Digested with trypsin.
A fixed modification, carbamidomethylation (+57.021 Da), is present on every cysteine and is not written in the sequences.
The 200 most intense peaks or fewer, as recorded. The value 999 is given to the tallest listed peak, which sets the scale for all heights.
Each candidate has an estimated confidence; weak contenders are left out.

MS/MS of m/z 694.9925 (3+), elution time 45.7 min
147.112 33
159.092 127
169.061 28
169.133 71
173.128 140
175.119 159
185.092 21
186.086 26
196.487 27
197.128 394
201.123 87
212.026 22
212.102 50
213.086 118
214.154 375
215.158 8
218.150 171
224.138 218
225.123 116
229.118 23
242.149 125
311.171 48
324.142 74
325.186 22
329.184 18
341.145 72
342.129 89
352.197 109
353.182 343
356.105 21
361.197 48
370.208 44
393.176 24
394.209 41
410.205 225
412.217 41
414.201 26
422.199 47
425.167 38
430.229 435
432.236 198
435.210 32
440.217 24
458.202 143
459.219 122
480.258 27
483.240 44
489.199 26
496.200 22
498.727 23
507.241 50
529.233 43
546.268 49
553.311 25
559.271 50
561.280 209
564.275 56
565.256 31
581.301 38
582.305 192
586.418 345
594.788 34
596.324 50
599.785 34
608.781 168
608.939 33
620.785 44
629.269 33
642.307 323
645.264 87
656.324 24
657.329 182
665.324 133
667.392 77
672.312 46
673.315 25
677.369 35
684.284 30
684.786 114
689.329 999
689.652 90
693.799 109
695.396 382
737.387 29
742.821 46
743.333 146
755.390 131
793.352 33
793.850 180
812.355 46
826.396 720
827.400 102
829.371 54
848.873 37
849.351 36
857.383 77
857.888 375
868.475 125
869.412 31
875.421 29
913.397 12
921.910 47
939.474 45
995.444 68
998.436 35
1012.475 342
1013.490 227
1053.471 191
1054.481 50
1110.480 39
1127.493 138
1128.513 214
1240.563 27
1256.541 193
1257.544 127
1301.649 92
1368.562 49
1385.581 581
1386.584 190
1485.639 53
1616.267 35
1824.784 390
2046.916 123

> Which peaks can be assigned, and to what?
159.092 → Imm-W
173.128 → int TV-CO
175.119 → y1
186.086 → int QG
201.123 → int TV
214.154 → a2
215.158 → a2 M+1
224.138 → b2-H2O
225.123 → b2-NH3
229.118 → int VE
242.149 → b2
324.142 → int WH
352.197 → b3-H2O
353.182 → b3-NH3
361.197 → y2
370.208 → b3
410.205 → b4-NH3
432.236 → y3
480.258 → b5-H2O
561.280 → y4
581.301 → b6-H2O
672.312 → y5-NH3
673.315 → y5-NH3 M+1
684.284 → y10-H2O^2
684.786 → y10-NH3^2
689.329 → y5
742.821 → y11^2
793.352 → y12^2
826.396 → y6
827.400 → y6 M+1
848.873 → y14-NH3^2
857.383 → y14^2
995.444 → y7-NH3
1012.475 → y7
1053.471 → b10-H2O
1054.481 → b10-H2O M+1
1110.480 → y8-NH3
1127.493 → y8
1256.541 → y9
1257.544 → y9 M+1
1368.562 → y10-NH3
1385.581 → y10
1386.584 → y10 M+1
1824.784 → y15-NH3

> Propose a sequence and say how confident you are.
QLQGATVEEDWHQEAWR
Assignment confidence: 0.99
Other candidates: nothing close

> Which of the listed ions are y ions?
y1, y2, y3, y4, y5, y6, y7, y8, y9, y10, y11, y12 and y14.

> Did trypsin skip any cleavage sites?
No missed cleavages.